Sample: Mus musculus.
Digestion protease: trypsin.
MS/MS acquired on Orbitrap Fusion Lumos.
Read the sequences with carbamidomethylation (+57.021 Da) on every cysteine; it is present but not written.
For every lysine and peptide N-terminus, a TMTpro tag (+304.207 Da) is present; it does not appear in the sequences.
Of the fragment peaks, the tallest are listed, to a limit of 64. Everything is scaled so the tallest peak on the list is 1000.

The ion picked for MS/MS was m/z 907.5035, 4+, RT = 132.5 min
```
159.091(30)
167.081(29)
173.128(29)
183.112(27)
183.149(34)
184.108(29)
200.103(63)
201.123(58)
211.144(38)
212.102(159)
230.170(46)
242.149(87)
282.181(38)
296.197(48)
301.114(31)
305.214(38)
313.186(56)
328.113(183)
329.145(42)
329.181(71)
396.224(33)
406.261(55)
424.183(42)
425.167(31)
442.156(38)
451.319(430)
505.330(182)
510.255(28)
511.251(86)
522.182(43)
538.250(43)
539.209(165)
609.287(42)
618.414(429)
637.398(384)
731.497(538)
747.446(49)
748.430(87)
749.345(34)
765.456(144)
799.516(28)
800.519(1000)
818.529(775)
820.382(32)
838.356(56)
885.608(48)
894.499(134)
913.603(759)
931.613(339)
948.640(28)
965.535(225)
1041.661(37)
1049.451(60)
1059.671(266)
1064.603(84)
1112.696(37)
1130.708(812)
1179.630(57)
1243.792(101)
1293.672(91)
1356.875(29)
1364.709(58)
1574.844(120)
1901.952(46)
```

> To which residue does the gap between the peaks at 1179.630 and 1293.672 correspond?
Spacing 114.042 -> asparagine (N), residue mass 114.043.

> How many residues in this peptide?
28 residues in total.

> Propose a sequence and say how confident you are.
  TVLLSIQALLSAPNPDDPLANDVAEQWK, near certain, 99%

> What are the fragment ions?
451.319 is y1; 637.398 is y2; 765.456 is y3; 894.499 is y4; 965.535 is y5; 1064.603 is y6; 1179.630 is y7; 1293.672 is y8; 1364.709 is y9; 1574.844 is y11; 1901.952 is y14; 406.261 is b1; 505.330 is b2; 618.414 is b3; 731.497 is b4; 818.529 is b5; 931.613 is b6; 1059.671 is b7; 1130.708 is b8; 1243.792 is b9; 1356.875 is b10; 747.446 is y3-H2O; 748.430 is y3-NH3; 800.519 is b5-H2O; 913.603 is b6-H2O; 1041.661 is b7-H2O; 1112.696 is b8-H2O; 173.128 is int. LS-CO; 183.112 is int. LS-H2O; 183.149 is int. PL-CO; 184.108 is int. PN-CO; 200.103 is int. QA; 201.123 is int. LS; 211.144 is int. PL; 212.102 is int. PN; 242.149 is int. IQ; 282.181 is int. PLA; 301.114 is int. AND; 313.186 is int. IQA; 328.113 is int. PDD; 329.145 is int. NDV; 329.181 is int. SIQ; 396.224 is int. PLAN; 424.183 is int. PNPD; 425.167 is int. PDDP; 442.156 is int. NPDD; 511.251 is int. PLAND; 538.250 is int. PDDPL; 539.209 is int. PNPDD; 609.287 is int. PDDPLA; 159.091 is imm. W; 305.214 is tag ion